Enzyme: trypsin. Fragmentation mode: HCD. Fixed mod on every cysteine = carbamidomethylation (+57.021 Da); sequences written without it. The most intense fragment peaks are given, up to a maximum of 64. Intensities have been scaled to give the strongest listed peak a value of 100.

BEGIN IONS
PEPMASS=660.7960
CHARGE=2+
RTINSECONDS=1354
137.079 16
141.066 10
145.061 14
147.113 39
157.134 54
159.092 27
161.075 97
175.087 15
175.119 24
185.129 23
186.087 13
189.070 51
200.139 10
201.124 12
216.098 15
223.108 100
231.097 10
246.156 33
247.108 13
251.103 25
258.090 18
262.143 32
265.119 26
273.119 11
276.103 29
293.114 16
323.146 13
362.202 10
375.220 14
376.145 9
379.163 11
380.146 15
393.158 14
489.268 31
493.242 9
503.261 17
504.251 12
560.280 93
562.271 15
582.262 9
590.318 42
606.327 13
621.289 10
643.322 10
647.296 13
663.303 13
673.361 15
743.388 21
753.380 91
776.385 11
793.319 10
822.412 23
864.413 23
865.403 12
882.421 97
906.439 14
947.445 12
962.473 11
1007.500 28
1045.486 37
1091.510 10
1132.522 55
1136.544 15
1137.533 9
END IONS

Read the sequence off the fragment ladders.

With m/z 660.7960 and charge 2+, the precursor has a neutral mass of 1319.577 Da.

y series, C-terminal end first, starting from the mass of water plus a proton (19.018):
y1 147.113: +128.095 = K
y2 262.143: +115.030 = D
y3 375.220: +113.077 = L/I
y4 489.268: +114.048 = N
y5 590.318: +101.050 = T
y6 753.380: +163.062 = Y
y7 882.421: +129.041 = E
y8 1045.486: +163.065 = Y
y9 1132.522: +87.036 = S
MH+ minus the last y ion: 188.06 = possibly G + M, or S + T (order not shown)

The b ladder begins at 1.007 (a proton) and is read from the N-terminus:
b2 189.070: +188.063 = possibly G + M, or S + T (order not shown)
b3 276.103: +87.033 = S

Sequence with mass gaps: [gap 188.063]SYEYTNLDK. Read L as L or I.

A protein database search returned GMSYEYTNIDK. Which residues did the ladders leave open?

The gap of 188.063 is GM, calculated 188.062.
The peptide's calculated mass is 1319.570 Da.

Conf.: 0.99
Fragment ions:
- 147.113: y1
- 262.143: y2
- 375.220: y3
- 489.268: y4
- 590.318: y5
- 753.380: y6
- 882.421: y7
- 1045.486: y8
- 1132.522: y9
- 189.070: b2
- 276.103: b3
- 864.413: y7-18
- 865.403: y7-17
- 258.090: b3-18
- 161.075: a2
- 216.098: internal TN
- 223.108: internal SY-28
- 247.108: internal YT-18
- 251.103: internal SY
- 265.119: internal YT
- 293.114: internal YE
- 379.163: internal YTN
- 380.146: internal SYE